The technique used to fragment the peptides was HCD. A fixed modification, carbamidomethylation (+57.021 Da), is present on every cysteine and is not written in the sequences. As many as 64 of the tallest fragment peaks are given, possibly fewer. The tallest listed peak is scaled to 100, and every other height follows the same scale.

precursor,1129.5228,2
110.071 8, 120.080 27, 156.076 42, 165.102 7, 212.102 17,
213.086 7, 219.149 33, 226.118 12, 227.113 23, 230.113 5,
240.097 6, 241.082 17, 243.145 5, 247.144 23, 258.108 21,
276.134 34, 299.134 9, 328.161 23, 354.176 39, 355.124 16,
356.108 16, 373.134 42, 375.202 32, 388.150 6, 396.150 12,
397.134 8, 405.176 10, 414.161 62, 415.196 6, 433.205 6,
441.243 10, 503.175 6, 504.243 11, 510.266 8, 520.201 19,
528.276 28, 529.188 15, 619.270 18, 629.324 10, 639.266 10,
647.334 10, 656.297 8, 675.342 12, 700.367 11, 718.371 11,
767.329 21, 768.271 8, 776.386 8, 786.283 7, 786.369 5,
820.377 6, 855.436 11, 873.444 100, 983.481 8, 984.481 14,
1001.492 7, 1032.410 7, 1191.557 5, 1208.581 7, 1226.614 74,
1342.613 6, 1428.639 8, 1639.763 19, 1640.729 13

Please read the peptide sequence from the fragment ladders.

Converting the precursor at m/z 1129.5228 (2+) to neutral mass gives 2257.031 Da.

y ladder, read from the C-terminal end, beginning with water plus a proton (19.018):
y1 156.076: +137.058 = H
y2 227.113: +71.037 = A
y3 328.161: +101.048 = T
y4 441.243: +113.082 = L/I
y5 528.276: +87.033 = S
y6 675.342: +147.066 = F
y7 776.386: +101.044 = T
y8 873.444: +97.058 = P
y9 1001.492: +128.048 = Q
y11 1226.614: +225.122 = a gap, perhaps P + Q
y ion 1639.763: +413.149 = an unread stretch
Gap from the last y ion to MH+: 618.28 = an unread stretch

From the N-terminus, the b series, with one proton (1.007) as its origin:
b2 247.144: +246.137 = a gap, perhaps F + V
b3 375.202: +128.058 = Q
b4 504.243: +129.041 = E
b5 619.270: +115.027 = D

Partial sequence: [gap 246.137]QED[gap 413.149][gap 225.122]QPTFSLTAH. Leu and Ile weigh the same, so both are written L.

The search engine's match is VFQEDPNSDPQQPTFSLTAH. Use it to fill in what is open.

VF weighs 246.137, for the gap of 246.137.
PNSD weighs 413.155, for the gap of 413.149.
PQ weighs 225.111, for the gap of 225.122.
Its calculated mass is 2257.029 Da, and the precursor gives 2257.031.

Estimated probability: 99%
Annotated peaks: imm(H) at 110.071, imm(F) at 120.080, y1 at 156.076, PN internal at 212.102, DP internal at 213.086, a2 at 219.149, PQ internal at 226.118, y2 at 227.113, QE-CO internal at 230.113, QE-H2O internal at 240.097, b2 at 247.144, QE internal at 258.108, FQ internal at 276.134, PNS internal at 299.134, y3 at 328.161, PQQ internal at 354.176, QED-H2O internal at 355.124, QED internal at 373.134, b3 at 375.202, FQE internal at 405.176, DPNS internal at 414.161, PTFS internal at 433.205, y4 at 441.243, b4 at 504.243, y5-H2O at 510.266, FQED internal at 520.201, y5 at 528.276, b5 at 619.270, PNSDPQ internal at 639.266, PTFSLT internal at 647.334, y6 at 675.342, y7 at 776.386, y15²⁺ at 820.377, y8-H2O at 855.436, y8 at 873.444, y9-H2O at 983.481, y9-NH3 at 984.481, y9 at 1001.492, y11 at 1226.614, y15 at 1639.763